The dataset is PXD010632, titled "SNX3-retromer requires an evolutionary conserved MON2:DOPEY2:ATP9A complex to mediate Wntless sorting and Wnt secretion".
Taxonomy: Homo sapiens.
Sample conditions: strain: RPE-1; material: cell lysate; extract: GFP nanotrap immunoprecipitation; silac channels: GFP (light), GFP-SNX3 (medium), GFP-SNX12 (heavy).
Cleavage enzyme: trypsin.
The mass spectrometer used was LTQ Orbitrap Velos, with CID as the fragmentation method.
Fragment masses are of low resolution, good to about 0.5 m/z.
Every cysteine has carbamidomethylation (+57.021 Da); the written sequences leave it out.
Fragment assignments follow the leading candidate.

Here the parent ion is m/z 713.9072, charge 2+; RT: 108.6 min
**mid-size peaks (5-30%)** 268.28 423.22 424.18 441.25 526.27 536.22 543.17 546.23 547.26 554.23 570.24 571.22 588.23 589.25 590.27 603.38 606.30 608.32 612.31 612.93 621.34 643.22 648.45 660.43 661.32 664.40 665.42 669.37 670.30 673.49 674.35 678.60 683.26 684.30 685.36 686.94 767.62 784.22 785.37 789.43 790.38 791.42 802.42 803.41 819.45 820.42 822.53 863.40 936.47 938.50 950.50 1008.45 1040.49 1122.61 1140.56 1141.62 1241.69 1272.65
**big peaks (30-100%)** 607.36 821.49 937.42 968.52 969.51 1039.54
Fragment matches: y2 = 268.28, y5 = 607.36, y7 = 821.49, y8 = 968.52, y9 = 1039.54, y10 = 1140.56, y11 = 1241.69, y11^2 = 621.34, y12^2 = 678.60, b6 = 606.30, b8 = 820.42, b12 = 1272.65, y8-18 = 950.50, y10-18 = 1122.61, b5-18 = 441.25, b6-18 = 588.23, b6-17 = 589.25, b8-18 = 802.42, b8-17 or y7-18 = 803.41, y5 13C = 608.32, y7 13C = 822.53, y8 13C = 969.51, y9 13C = 1040.49, y10 13C = 1141.62
Best match: ANTTAFLTPLEIK(+8.01) (firm)
Modifications: a heavy SILAC label on K13
Formula: C59[13C]6H107N13[15N]2O20
Calculated mass: 1425.7959 Da
Explained intensity: 53%
Backbone bonds with an ion: 9 of 12
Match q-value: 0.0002
Taxon: Homo sapiens
Neutral mass: 1425.800 Da